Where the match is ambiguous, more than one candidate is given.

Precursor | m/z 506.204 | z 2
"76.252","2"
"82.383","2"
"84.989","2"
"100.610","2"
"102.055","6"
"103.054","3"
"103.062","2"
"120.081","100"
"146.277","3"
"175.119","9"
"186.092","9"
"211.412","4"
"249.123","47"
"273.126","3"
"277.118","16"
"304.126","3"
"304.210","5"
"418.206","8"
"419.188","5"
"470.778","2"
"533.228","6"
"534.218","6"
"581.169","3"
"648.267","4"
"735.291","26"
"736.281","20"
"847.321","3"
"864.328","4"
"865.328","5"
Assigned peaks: 175.119 is y1; 418.206 is y3; 533.228 is y4; 648.267 is y5; 735.291 is y6; 864.328 is y7; 277.118 is b2; 847.321 is y7-NH3; 249.123 is a2; 102.055 is immonium E; 120.081 is immonium F
Proposed peptide: FESDDNER, very strong
PTMs: none | Theoretical neutral mass: 1010.3941 Da | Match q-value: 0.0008 | Protein: Uncharacterized protein (AWC38_SpisGene3547, A0A2B4SRX6) | Organism: Stylophora pistillata | Residues whose order the peaks leave open: N6-E7

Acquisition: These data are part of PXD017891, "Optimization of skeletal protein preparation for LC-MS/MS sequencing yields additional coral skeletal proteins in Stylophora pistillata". The sample was obtained from Stylophora pistillata. Sample conditions: material: skeleton organic matrix; extract: water-insoluble organic matrix (ISOM). The peptides result from digestion with trypsin. Source instrument: Orbitrap Fusion Lumos.